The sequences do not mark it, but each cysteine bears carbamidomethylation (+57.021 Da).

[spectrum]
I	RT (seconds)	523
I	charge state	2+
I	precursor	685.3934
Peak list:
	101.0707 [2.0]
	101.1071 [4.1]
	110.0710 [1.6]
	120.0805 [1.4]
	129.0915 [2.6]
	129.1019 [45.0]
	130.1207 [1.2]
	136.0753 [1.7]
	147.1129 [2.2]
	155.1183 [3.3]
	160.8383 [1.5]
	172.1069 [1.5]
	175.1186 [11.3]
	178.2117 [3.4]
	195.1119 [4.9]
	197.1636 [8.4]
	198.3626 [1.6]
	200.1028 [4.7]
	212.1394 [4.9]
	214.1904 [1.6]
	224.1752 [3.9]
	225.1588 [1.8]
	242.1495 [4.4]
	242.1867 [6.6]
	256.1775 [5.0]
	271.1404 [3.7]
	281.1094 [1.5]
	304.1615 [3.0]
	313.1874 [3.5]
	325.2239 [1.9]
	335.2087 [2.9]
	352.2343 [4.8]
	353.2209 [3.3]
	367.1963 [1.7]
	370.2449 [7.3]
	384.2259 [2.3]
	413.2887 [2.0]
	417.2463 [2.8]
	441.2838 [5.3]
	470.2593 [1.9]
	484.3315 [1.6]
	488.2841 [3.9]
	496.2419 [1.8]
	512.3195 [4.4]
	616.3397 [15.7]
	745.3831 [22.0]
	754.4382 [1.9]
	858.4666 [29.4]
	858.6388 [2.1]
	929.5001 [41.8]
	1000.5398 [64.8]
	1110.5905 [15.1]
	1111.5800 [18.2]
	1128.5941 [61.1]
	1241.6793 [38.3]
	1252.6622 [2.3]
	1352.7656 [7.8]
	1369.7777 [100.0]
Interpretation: KLQAALEQALER (confidence 99%)
Calculated mass: 1368.7725 Da; Error: -0.2 ppm; Intensity explained: 81%; Bond coverage: 11 of 11; Measured neutral mass: 1368.772 Da; Order taken from the database: none
Labelled peaks:
m/z 101.0707: immonium Q
m/z 101.1071: a1
m/z 172.1069: int. QA-CO
m/z 175.1186: y1
m/z 200.1028: int. QA
m/z 214.1904: a2
m/z 224.1752: b2-H2O
m/z 225.1588: b2-NH3
m/z 242.1495: int. LQ
m/z 242.1867: b2
m/z 271.1404: int. QAA
m/z 304.1615: y2
m/z 313.1874: int. LQA
m/z 352.2343: b3-H2O
m/z 353.2209: b3-NH3
m/z 370.2449: b3
m/z 384.2259: int. LQAA
m/z 413.2887: a4
m/z 417.2463: y3
m/z 441.2838: b4
m/z 488.2841: y4
m/z 512.3195: b5
m/z 616.3397: y5
m/z 745.3831: y6
m/z 754.4382: b7
m/z 858.4666: y7
m/z 929.5001: y8
m/z 1000.5398: y9
m/z 1110.5905: y10-H2O
m/z 1111.5800: y10-NH3
m/z 1128.5941: y10
m/z 1241.6793: y11
m/z 1369.7777: precursor

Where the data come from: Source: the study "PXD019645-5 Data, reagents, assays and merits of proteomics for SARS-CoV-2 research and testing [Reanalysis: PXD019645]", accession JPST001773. Enzyme: trypsin. Which instrument? Orbitrap Fusion Lumos.